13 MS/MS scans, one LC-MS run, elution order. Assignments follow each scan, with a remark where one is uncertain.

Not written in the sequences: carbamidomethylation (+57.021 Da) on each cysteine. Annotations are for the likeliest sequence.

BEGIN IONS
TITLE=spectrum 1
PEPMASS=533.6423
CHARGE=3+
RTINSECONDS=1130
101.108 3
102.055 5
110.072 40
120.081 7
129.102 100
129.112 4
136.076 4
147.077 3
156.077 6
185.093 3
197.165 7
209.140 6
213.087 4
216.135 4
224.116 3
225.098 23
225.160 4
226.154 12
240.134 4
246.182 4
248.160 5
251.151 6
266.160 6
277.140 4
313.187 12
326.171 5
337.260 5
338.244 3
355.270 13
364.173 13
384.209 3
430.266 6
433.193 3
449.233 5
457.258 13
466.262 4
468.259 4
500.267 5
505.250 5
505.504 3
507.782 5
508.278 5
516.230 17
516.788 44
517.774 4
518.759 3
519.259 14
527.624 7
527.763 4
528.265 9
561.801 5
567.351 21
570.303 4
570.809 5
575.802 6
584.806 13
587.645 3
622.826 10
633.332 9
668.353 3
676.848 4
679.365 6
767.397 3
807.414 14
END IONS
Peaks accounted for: 248.160 y2 | 807.414 y7 | 468.259 y8++ | 516.788 y9++ | 622.826 y11++ | 679.365 y12++ | 355.270 b3 | 567.351 b5 | 102.055 y1-H2O | 507.782 y9-H2O++ | 508.278 y9-NH3++ | 225.160 b2-NH3 | 337.260 b3-H2O | 338.244 b3-NH3 | 101.108 a1 | 313.187 internal PKS | 326.171 internal IPD
Peptide call: KLIPDPKSESKQKT (0.90)
Elemental formula: C70H123N19O23; Termini: one end was not made by the enzyme

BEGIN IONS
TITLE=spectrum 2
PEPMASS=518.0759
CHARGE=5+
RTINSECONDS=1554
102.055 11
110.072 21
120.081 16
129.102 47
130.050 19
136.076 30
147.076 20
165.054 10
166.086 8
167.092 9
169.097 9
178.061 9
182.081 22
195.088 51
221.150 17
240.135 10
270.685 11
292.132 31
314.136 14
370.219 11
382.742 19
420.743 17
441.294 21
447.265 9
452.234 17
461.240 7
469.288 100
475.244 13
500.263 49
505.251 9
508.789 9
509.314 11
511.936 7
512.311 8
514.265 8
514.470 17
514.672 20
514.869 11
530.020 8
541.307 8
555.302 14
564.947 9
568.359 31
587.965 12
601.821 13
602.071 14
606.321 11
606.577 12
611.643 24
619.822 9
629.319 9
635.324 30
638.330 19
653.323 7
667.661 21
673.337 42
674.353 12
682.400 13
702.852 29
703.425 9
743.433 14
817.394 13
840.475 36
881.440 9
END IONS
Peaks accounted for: 182.081 y1 | 382.742 y6++ | 447.265 y7++ | 555.302 y9++ | 619.822 y10++ | 817.394 y13++ | 881.440 y14++ | 587.965 y14+++ | 611.643 y15+++ | 635.324 y16+++ | 673.337 y17+++ | 370.219 b4 | 469.288 b5 | 568.359 b6 | 682.400 b7 | 541.307 b11++ | 674.353 b13++ | 564.947 b16+++ | 120.081 b2-NH3++ | 441.294 a5 | 514.470 p-NH3^5 | 102.055 imm. E | 110.072 imm. H | 136.076 imm. Y | 514.672 p-NH3^5 isotope | 514.869 p-NH3^5 2nd isotope
Peptide call: VRGGVVNAAKEEHETDEKRGKIY at M+1 (0.99)
Elemental formula: C110H181N35O37

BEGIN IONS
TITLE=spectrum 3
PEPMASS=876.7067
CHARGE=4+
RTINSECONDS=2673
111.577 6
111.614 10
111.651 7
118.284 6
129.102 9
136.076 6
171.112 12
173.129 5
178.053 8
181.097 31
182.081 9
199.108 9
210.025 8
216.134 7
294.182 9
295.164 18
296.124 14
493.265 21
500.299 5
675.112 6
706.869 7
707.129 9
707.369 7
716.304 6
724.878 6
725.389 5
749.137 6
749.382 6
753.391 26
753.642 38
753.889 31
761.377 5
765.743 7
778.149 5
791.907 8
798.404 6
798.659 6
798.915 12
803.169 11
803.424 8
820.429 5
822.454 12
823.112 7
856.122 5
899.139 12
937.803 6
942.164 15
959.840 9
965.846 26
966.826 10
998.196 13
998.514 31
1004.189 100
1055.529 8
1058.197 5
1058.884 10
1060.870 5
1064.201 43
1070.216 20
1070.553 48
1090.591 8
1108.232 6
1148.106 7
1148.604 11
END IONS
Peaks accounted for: 182.081 y1 | 295.164 y2 | 493.265 y4 | 500.299 b10++ | 1090.591 b21++ | 1148.106 b22++ | 765.743 b22+++ | 822.454 b24+++ | 856.122 b25+++ | 899.139 b26+++ | 942.164 b27+++ | 965.846 b28+++ | 1004.189 b29+++ | 1070.216 b31+++ | 173.129 a2 | 136.076 imm. Y | 1070.553 b31+++ isotope | 1148.604 b22++ isotope
Peptide call: SLSKGKGNKVSAEKVNKTHSVN[Deamidated]GITEEADPTIY at M+1 (0.75) or SLSKGKGNKVSAEKVN[Deamidated]KTHSVNGITEEADPTIY at M+1 (0.10) or anything else (0.15)

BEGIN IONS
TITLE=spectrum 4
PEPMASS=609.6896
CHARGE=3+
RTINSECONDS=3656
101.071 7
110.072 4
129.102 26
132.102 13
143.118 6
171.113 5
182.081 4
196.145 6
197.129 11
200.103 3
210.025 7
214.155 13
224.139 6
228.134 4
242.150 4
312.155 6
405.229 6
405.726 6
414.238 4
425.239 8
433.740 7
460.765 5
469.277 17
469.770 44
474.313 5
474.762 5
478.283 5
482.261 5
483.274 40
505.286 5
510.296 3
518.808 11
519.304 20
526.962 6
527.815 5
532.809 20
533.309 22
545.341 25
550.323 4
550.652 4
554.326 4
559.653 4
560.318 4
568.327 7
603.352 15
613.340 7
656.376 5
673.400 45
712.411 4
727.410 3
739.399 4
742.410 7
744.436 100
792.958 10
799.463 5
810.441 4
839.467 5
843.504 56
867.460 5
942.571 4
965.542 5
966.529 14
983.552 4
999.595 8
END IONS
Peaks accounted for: 132.102 y1 | 545.341 y5 | 673.400 y6 | 744.436 y7 | 843.504 y8 | 942.571 y9 | 999.595 y10 | 792.958 y15++ | 242.150 b2 | 414.238 b7++ | 983.552 b9 | 656.376 y6-NH3 | 727.410 y7-NH3 | 224.139 b2-H2O | 482.261 b4-NH3 | 739.399 b6-NH3 | 810.441 b7-NH3 | 405.229 b7-H2O++ | 405.726 b7-NH3++ | 867.460 b8-NH3 | 433.740 b8-H2O++ | 965.542 b9-H2O | 966.529 b9-NH3 | 483.274 b9-H2O++ | 532.809 b10-H2O++ | 568.327 b11-H2O++ | 839.467 b16-NH3++ | 101.071 a1 | 214.155 a2 | 603.352 p-H2O+++ | 143.118 internal VA-CO | 171.113 internal VA | 200.103 internal AQ | 228.134 internal AGV | 533.309 b10-H2O++ isotope
Peptide call: QLKEKEAGVVAQARSVL at M+1 (0.99)
Elemental formula: C79H140N24O25

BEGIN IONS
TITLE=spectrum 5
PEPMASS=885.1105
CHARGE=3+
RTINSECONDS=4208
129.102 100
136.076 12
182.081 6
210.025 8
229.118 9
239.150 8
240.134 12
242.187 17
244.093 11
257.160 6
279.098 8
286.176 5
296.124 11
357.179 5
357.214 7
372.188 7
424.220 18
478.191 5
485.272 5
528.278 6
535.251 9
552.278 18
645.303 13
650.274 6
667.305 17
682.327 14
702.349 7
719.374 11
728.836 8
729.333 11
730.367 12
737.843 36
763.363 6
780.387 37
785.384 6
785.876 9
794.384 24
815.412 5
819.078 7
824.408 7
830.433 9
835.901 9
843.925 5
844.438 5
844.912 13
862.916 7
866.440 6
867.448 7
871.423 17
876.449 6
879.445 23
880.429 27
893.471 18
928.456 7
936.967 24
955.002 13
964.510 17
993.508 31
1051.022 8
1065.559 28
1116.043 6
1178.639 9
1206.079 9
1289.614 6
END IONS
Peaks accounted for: 182.081 y1 | 296.124 y2 | 424.220 y3 | 552.278 y4 | 667.305 y5 | 780.387 y6 | 893.471 y7 | 964.510 y8 | 1065.559 y9 | 1178.639 y10 | 1206.079 y23++ | 242.187 b2 | 357.214 b3 | 528.278 b5 | 702.349 b7 | 830.433 b8 | 645.303 b13++ | 737.843 b15++ | 794.384 b16++ | 844.912 b17++ | 880.429 b18++ | 936.967 b19++ | 993.508 b20++ | 1051.022 b21++ | 279.098 y2-NH3 | 535.251 y4-NH3 | 650.274 y5-NH3 | 763.363 y6-NH3 | 876.449 y7-NH3 | 728.836 b15-H2O++ | 729.333 b15-NH3++ | 785.384 b16-H2O++ | 785.876 b16-NH3++ | 835.901 b17-H2O++ | 871.423 b18-H2O++ | 928.456 b19-NH3++ | 229.118 internal LD | 244.093 internal DQ | 257.160 internal QK | 286.176 internal ITA | 357.179 internal LDQ | 372.188 internal DQK | 485.272 internal LDQK | 136.076 imm. Y
Peptide call: LKDGNSSKGTEGDGQITAILDQKNY at M+1 (0.98)
Elemental formula: C111H182N32O43

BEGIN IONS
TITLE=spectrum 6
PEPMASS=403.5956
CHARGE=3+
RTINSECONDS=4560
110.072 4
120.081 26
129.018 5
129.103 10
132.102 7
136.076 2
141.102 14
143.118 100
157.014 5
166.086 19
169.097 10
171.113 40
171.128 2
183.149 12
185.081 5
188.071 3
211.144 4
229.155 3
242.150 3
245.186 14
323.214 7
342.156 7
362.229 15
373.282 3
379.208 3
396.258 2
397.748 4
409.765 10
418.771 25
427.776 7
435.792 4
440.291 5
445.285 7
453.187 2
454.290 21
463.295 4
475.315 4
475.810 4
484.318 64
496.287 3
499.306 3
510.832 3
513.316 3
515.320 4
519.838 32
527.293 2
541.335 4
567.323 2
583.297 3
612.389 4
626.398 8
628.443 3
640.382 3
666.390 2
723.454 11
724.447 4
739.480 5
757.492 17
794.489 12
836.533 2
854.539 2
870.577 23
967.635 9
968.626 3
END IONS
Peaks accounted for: 132.102 y1 | 245.186 y2 | 373.282 y3 | 757.492 y6 | 870.577 y7 | 435.792 y7++ | 967.635 y8 | 484.318 y8++ | 323.214 y8+++ | 519.838 y9++ | 171.113 b2 | 242.150 b3 | 739.480 y6-H2O | 475.315 y8-H2O++ | 475.810 y8-NH3++ | 510.832 y9-H2O++ | 143.118 a2 | 141.102 internal AP-CO | 169.097 internal AP | 183.149 internal PI-CO | 211.144 internal PI | 496.287 internal PIER | 513.316 internal ERVK | 723.454 internal PIERVK
Peptide call: AVAPIERVKLL (0.99)
Elemental formula: C56H101N15O14; Termini: one end was not made by the enzyme

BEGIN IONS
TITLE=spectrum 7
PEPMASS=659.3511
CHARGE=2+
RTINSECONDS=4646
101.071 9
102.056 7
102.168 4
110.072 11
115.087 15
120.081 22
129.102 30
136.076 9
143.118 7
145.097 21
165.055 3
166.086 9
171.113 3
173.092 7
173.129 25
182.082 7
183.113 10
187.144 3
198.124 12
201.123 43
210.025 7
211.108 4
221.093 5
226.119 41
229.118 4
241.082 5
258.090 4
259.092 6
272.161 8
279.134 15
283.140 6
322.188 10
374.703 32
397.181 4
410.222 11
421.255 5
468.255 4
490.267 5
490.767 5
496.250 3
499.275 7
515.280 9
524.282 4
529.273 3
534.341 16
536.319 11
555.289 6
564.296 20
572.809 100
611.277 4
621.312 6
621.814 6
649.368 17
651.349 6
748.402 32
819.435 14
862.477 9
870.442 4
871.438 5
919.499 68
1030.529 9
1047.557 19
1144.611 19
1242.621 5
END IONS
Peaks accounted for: 166.086 y1 | 322.188 y2 | 421.255 y3 | 534.341 y4 | 649.368 y5 | 862.477 y7 | 919.499 y8 | 1047.557 y9 | 524.282 y9++ | 1144.611 y10 | 572.809 y10++ | 173.092 b2 | 1030.529 y9-NH3 | 515.280 y9-H2O++ | 564.296 y10-NH3++ | 145.097 a2 | 198.124 internal PQ-CO | 201.123 internal DL-CO | 226.119 internal PQ | 229.118 internal DL | 283.140 internal PQG | 397.181 internal PQGN | 496.250 internal PQGNV | 611.277 internal PQGNVD | 101.071 imm. Q | 120.081 imm. F
Peptide call: TAPQGNVDLVRF at M+1 (0.99)
Elemental formula: C58H93N17O18

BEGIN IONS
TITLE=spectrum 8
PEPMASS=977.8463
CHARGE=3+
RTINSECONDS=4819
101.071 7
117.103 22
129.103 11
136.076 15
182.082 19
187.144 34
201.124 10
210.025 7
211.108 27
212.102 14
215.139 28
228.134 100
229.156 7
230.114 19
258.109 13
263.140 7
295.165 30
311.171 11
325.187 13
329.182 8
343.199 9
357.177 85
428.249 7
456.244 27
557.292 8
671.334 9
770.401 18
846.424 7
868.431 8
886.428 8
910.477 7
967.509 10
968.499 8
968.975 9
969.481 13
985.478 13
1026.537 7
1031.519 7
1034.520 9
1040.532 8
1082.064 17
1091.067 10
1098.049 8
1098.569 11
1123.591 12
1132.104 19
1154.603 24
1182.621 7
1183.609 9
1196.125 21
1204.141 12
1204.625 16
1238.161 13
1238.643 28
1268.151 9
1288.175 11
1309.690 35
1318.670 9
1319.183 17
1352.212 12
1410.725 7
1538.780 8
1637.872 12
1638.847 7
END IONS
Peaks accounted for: 182.082 y1 | 295.165 y2 | 1123.591 y22++ | 1238.161 y24++ | 1352.212 y26++ | 228.134 b2 | 357.177 b3 | 456.244 b4 | 557.292 b5 | 886.428 b8 | 1538.780 b15 | 1637.872 b16 | 1098.049 b21++ | 1154.603 b22++ | 1204.141 b23++ | 1268.151 b25++ | 1318.670 b26++ | 211.108 b2-NH3 | 868.431 b8-H2O | 967.509 b19-H2O++ | 1309.690 b26-H2O++ | 329.182 a3 | 428.249 a4 | 187.144 internal TI-CO | 201.124 internal VT | 212.102 internal TQ-H2O | 215.139 internal TI | 230.114 internal TQ | 258.109 internal QE | 343.199 internal GATI | 101.071 imm. Q | 136.076 imm. Y | 1319.183 b26++ isotope
Peptide call: VQEVTQNSPAARTGVVKEGDQIVGATIY at M+1 (0.99)
Elemental formula: C126H208N36O44

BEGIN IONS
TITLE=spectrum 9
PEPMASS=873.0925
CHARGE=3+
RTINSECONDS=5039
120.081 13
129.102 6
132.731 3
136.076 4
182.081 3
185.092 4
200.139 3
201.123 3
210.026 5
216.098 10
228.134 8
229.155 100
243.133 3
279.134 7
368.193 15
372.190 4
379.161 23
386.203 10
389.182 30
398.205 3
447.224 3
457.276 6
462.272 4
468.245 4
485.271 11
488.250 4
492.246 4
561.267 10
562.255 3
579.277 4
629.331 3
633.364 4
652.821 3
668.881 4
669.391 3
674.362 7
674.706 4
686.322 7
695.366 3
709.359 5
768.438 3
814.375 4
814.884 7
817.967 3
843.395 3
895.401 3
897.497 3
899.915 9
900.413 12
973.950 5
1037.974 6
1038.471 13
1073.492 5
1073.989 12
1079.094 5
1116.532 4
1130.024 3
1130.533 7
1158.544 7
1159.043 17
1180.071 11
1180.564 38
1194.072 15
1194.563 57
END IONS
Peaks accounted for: 229.155 y2 | 686.322 b13++ | 814.375 b16++ | 899.915 b19++ | 1037.974 b21++ | 1073.492 b22++ | 1130.024 b23++ | 1158.544 b24++ | 1194.072 b25++ | 120.081 imm. F | 814.884 b16++ isotope | 900.413 b19++ isotope | 1038.471 b21++ isotope | 1073.989 b22++ isotope | 1130.533 b23++ isotope | 1159.043 b24++ isotope
Peptide call: RFQPAREGEAGGDAGQGGGFEALGAPL at M+2 (0.85) or anything else (0.15)
Elemental formula: C112H171N35O38

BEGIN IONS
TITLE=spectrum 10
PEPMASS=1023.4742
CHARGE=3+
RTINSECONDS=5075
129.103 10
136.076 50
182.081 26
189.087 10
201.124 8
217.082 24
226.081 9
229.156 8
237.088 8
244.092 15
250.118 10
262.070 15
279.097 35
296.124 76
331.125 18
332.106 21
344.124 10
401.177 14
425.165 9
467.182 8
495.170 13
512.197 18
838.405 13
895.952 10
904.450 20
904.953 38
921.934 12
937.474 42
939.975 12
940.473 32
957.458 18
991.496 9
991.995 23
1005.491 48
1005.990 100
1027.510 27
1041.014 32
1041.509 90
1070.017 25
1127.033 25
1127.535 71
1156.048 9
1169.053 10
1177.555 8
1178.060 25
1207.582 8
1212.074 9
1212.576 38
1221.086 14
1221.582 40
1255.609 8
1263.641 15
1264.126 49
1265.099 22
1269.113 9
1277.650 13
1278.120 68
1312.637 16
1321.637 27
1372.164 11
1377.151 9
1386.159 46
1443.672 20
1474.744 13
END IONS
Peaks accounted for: 182.081 y1 | 296.124 y2 | 425.165 y3 | 512.197 y4 | 401.177 b3 | 838.405 b8 | 937.474 b9 | 904.450 b18++ | 939.975 b19++ | 1005.491 b20++ | 1041.014 b21++ | 1127.033 b23++ | 1177.555 b24++ | 1221.086 b25++ | 279.097 y2-NH3 | 495.170 y4-NH3 | 1169.053 b24-NH3++ | 1212.074 b25-H2O++ | 1212.576 b25-NH3++ | 1269.113 b26-NH3++ | 1377.151 b28-NH3++ | 217.082 a2 | 244.092 internal AGD | 331.125 internal SEN | 136.076 imm. Y | 904.953 b18++ isotope | 940.473 b19++ isotope | 1005.990 b20++ isotope | 1041.509 b21++ isotope | 1127.535 b23++ isotope | 1178.060 b24++ isotope | 1221.582 b25++ isotope
Peptide call: EDRPPGSVVPTSAAEASRAMAGDTSLSENY at M+3 (0.98)
Elemental formula: C126H201N37O50S

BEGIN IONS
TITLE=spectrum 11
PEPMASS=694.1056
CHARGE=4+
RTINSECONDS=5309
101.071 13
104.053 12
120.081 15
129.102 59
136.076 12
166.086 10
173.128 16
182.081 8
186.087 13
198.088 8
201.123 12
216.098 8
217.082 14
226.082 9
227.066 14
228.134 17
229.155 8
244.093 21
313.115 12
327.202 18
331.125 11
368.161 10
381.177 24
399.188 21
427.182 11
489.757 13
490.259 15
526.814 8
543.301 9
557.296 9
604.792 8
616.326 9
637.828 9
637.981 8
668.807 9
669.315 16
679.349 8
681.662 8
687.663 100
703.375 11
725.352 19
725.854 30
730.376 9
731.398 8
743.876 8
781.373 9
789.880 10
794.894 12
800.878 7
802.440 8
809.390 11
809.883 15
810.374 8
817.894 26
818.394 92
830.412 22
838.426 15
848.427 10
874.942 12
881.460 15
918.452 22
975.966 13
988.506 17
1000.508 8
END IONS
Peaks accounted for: 703.375 y6 | 802.440 y7 | 988.506 y9 | 616.326 y11++ | 730.376 y13++ | 794.894 y14++ | 830.412 y15++ | 838.426 y23+++ | 731.398 b6 | 1000.508 b9 | 557.296 b10++ | 101.071 imm. Q | 104.053 imm. M | 120.081 imm. F
Peptide call: MKARPFPDGLAEDIDKGEVSARQEL at M+1 (0.90)
Elemental formula: C119H194N34O40S

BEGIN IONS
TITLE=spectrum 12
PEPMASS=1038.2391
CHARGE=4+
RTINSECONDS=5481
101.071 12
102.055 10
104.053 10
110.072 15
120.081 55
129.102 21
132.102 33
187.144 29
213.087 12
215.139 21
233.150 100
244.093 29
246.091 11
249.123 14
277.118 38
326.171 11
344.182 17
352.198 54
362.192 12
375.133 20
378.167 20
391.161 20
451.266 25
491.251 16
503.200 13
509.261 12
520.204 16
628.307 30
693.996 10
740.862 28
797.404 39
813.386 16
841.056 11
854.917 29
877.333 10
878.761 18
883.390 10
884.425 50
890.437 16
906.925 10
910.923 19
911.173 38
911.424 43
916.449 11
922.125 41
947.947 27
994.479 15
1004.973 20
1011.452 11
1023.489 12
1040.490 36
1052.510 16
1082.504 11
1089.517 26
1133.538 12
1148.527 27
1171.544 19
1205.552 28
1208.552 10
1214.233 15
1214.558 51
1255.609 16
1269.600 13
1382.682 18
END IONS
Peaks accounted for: 132.102 y1 | 233.150 y2 | 362.192 y3 | 509.261 y4 | 883.390 y7 | 1011.452 y8 | 215.139 b2 | 352.198 b3 | 451.266 b4 | 1255.609 b10 | 628.307 b10++ | 740.862 b12++ | 797.404 b13++ | 854.917 b14++ | 890.437 b15++ | 947.947 b16++ | 1004.973 b17++ | 1040.490 b18++ | 693.996 b18+++ | 1148.527 b20++ | 1205.552 b21++ | 1269.600 b22++ | 884.425 b23+++ | 1382.682 b24++ | 922.125 b24+++ | 1089.517 b29+++ | 1214.233 b32+++ | 344.182 y3-H2O | 491.251 y4-H2O | 1082.504 b19-NH3++ | 187.144 a2 | 244.093 internal NE | 246.091 internal MN | 249.123 internal EF-CO | 277.118 internal EF | 375.133 internal MNE | 378.167 internal FET | 391.161 internal NEF | 520.204 internal NEFE | 101.071 imm. Q | 102.055 imm. E | 104.053 imm. M | 110.072 imm. H | 120.081 imm. F | 1214.558 b32+++ isotope
Peptide call: TIHVCQTRVCPQIDADNATDNKIISESAQMNEFETL at M+1 (0.98)
Elemental formula: C172H278N50O63S3

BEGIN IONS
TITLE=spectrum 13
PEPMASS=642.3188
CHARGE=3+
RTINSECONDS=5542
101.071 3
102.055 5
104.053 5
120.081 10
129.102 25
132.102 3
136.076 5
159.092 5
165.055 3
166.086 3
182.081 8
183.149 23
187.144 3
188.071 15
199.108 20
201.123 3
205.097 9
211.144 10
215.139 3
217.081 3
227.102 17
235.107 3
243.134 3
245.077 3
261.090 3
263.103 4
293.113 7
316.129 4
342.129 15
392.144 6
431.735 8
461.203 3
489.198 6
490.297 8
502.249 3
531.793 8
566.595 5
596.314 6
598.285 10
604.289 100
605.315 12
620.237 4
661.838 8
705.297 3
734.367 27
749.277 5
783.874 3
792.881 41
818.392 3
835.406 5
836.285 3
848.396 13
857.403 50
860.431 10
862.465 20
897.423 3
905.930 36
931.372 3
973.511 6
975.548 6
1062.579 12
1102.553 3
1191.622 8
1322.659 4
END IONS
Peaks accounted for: 132.102 y1 | 490.297 y4 | 734.367 y6 | 862.465 y7 | 431.735 y7++ | 975.548 y8 | 1062.579 y9 | 531.793 y9++ | 1191.622 y10 | 596.314 y10++ | 1322.659 y11 | 661.838 y11++ | 792.881 y13++ | 857.403 y14++ | 905.930 y15++ | 604.289 y15+++ | 211.144 b2 | 215.139 y2-H2O | 783.874 y13-H2O++ | 848.396 y14-H2O++ | 897.423 y15-NH3++ | 183.149 a2 | 199.108 internal PE-CO | 201.123 internal SL | 217.081 internal ES | 227.102 internal PE | 235.107 internal DF-CO | 245.077 internal ED | 261.090 internal ME | 263.103 internal DF | 342.129 internal PED | 392.144 internal EDF | 461.203 internal MESL | 489.198 internal PEDF | 620.237 internal PEDFM | 749.277 internal PEDFME | 102.055 imm. E | 104.053 imm. M | 120.081 imm. F
Peptide call: LPEDFMESLKEDRTTL at M+1 (0.99)
Elemental formula: C83H134N20O30S

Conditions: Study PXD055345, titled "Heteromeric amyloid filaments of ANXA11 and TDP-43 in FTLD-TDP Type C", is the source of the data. Source organism: Homo sapiens. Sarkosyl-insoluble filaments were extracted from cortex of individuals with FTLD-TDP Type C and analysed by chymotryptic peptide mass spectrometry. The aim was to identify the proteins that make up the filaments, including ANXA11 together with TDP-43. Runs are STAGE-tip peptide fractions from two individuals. Sarkosyl-insoluble filaments, HFIP disassembly, urea, reduction/alkylation, chymotrypsin digestion, STAGE-tip fractionation (5-60% MeCN), nanoLC C18, Q Exactive Plus, DDA top15. Digest: chymotrypsin. Acquired on Q Exactive Plus with HCD.